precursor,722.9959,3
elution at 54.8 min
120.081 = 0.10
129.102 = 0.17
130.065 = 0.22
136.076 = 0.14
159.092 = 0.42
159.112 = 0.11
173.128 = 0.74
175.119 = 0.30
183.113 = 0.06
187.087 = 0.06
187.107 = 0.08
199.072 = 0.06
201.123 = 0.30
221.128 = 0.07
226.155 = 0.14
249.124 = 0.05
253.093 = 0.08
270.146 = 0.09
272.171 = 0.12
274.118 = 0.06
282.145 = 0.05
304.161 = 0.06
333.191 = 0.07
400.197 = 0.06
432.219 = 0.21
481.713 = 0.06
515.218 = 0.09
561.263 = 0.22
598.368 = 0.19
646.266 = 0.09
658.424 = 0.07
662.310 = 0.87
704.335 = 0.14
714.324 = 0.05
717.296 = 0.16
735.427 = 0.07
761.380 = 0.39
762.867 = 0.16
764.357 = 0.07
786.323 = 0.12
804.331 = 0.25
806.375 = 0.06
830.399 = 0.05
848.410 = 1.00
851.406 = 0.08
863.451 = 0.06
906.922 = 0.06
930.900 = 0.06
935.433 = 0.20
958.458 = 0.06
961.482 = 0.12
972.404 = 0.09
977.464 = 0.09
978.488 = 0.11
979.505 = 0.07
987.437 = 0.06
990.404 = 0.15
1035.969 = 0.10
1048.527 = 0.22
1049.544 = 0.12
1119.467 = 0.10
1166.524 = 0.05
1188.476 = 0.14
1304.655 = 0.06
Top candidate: YVHDMASWESLSVTEQER - almost certain
Monoisotopic mass: 2165.9688 Da | Explained intensity: 69% | Cleavages seen: 15 of 17 | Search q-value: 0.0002 | Taxon: Mycobacterium tuberculosis | Order not shown by the fragments: Y1-H3
Peak assignments:
175.119,y1 +R
304.161,y2 +E
432.219,y3 +Q
561.263,y4 +E
662.310,y5 +T
761.380,y6 +V
848.410,y7 +S
961.482,y8 +L
1048.527,y9 +S
400.197,b3 +YVH
515.218,b4 +D
646.266,b5 +M
717.296,b6 +A
804.331,b7 +S
990.404,b8 +W
1119.467,b9 +E
830.399,y7-H2O
786.323,b7-H2O
972.404,b8-H2O
1188.476,b10-H2O
159.112,internal SV-CO
173.128,internal SL-CO
183.113,internal SL-H2O
187.107,internal SV
201.123,internal SL
253.093,internal HD
274.118,internal SW
136.076,Y immonium
159.092,W immonium
1049.544,y9 isotope

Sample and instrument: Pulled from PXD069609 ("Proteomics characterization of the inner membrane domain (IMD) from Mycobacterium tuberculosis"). This one is from Mycobacterium tuberculosis TBR27. The sample: material: inner membrane domain fraction; medium: Middlebrook 7H9 with OADC. The peptides result from digestion with trypsin. Note that the instrument was Q Exactive.